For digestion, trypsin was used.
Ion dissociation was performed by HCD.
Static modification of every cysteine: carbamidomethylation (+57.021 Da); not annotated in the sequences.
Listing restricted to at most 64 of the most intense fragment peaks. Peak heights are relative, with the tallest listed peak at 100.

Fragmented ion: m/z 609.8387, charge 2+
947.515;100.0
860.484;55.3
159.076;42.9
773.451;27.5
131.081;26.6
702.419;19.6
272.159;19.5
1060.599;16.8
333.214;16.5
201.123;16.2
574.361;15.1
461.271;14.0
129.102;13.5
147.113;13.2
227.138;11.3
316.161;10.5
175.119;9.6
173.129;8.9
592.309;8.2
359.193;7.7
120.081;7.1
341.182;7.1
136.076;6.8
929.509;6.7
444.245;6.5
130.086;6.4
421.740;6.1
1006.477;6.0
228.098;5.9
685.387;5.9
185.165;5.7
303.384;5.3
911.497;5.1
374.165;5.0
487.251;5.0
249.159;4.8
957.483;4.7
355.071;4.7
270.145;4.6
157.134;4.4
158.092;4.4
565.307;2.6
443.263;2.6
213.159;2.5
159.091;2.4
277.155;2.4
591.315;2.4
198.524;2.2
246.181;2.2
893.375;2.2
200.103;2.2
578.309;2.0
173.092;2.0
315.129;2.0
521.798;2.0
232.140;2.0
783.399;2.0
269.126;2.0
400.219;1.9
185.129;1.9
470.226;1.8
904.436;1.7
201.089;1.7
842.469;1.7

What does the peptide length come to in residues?
The peptide is 12 residues long.

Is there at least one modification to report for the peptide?
Modifications to report: none.

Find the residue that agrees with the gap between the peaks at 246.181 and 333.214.
A residue mass of 87.032, that of serine (S), matches the observed gap of 87.033.

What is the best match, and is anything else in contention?
SALSSAQIQSVK - 0.99

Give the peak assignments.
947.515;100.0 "y9"
860.484;55.3 "y8"
159.076;42.9 "b2"
773.451;27.5 "y7"
131.081;26.6 "a2"
702.419;19.6 "y6"
272.159;19.5 "b3"
1060.599;16.8 "y10"
333.214;16.5 "y3"
201.123;16.2 "internal LS"
574.361;15.1 "y5"
461.271;14.0 "y4"
129.102;13.5 "y1-H2O"
147.113;13.2 "y1"
227.138;11.3 "none"
316.161;10.5 "none"
175.119;9.6 "none"
173.129;8.9 "internal LS-CO"
592.309;8.2 "none"
359.193;7.7 "b4"
120.081;7.1 "none"
341.182;7.1 "b4-H2O"
136.076;6.8 "none"
929.509;6.7 "y9-H2O"
444.245;6.5 "y4-NH3"
130.086;6.4 "y1-NH3"
421.740;6.1 "y8-H2O++"
1006.477;6.0 "none"
228.098;5.9 "none"
685.387;5.9 "y6-NH3"
185.165;5.7 "none"
303.384;5.3 "none"
911.497;5.1 "none"
374.165;5.0 "internal SSAQ"
487.251;5.0 "none"
249.159;4.8 "none"
957.483;4.7 "none"
355.071;4.7 "none"
270.145;4.6 "none"
157.134;4.4 "internal AL-CO"
158.092;4.4 "none"
565.307;2.6 "none"
443.263;2.6 "y4-H2O"
213.159;2.5 "none"
159.091;2.4 "none"
277.155;2.4 "none"
591.315;2.4 "none"
198.524;2.2 "none"
246.181;2.2 "y2"
893.375;2.2 "none"
200.103;2.2 "internal AQ"
578.309;2.0 "none"
173.092;2.0 "none"
315.129;2.0 "none"
521.798;2.0 "y10-H2O++"
232.140;2.0 "none"
783.399;2.0 "none"
269.126;2.0 "none"
400.219;1.9 "internal SAQI"
185.129;1.9 "internal AL"
470.226;1.8 "none"
904.436;1.7 "none"
201.089;1.7 "none"
842.469;1.7 "y8-H2O"

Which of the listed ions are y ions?
y1, y2, y3, y4, y5, y6, y7, y8, y9 and y10.

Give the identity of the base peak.
The identity of the m/z 947.515 peak is y9: the last 9 residues (SSAQIQSVK), charge 1+.

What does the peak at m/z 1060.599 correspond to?
That peak, m/z 1060.599, is y10: the last 10 residues (LSSAQIQSVK), charge 1+.

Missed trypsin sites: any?
Zero.